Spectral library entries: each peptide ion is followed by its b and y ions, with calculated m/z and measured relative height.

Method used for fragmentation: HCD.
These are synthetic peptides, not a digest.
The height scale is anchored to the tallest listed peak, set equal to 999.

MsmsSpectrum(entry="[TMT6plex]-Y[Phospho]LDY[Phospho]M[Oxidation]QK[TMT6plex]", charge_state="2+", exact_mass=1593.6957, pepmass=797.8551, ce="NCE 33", mzs=np.array([376.276,473.200,504.334,586.284,701.311,894.399,944.341,1009.426,1122.510,1219.435]), intensities=np.array([629,699,330,240,999,280,180,70,170,80]), ion=["y1","b1","y2","b2","b3","y4","b4","y5","y6","b6"])

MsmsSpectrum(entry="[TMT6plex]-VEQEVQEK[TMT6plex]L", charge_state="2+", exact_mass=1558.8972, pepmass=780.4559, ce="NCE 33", mzs=np.array([329.239,458.281,489.360,586.340,618.402,714.909,715.382,746.461,814.451,845.529,942.509,974.572,1071.552,1102.631,1231.673]), intensities=np.array([689,589,569,220,300,999,899,470,390,360,220,190,350,330,480]), ion=["b1","b2","y2","b3","y3","b8^2","b4","y4","b5","y5","b6","y6","b7","y7","y8"])

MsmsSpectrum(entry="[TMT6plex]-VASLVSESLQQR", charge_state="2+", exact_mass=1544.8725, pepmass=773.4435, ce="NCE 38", mzs=np.array([175.119,303.178,329.239,400.276,431.236,487.308,544.320,600.392,631.352,699.460,760.395,786.492,847.427,915.535,946.495,1002.567,1059.579,1115.651,1146.611,1217.648,1243.710]), intensities=np.array([539,110,999,509,80,549,70,599,460,549,100,220,300,220,260,250,120,40,270,519,60]), ion=["y1","y2","b1","b2","y3","b3","y4","b4","y5","b5","y6","b6","y7","b7","y8","b8","y9","b9","y10","y11","b10"])

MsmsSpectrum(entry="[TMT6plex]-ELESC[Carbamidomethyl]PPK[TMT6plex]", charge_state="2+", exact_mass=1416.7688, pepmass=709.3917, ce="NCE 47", mzs=np.array([359.213,376.276,472.297,473.328,570.381,601.339,688.371,730.412,817.444,848.402]), intensities=np.array([999,819,330,609,490,549,290,80,50,70]), ion=["b1","y1","b2","y2","y3","b3","b4","y4","y5","b5"])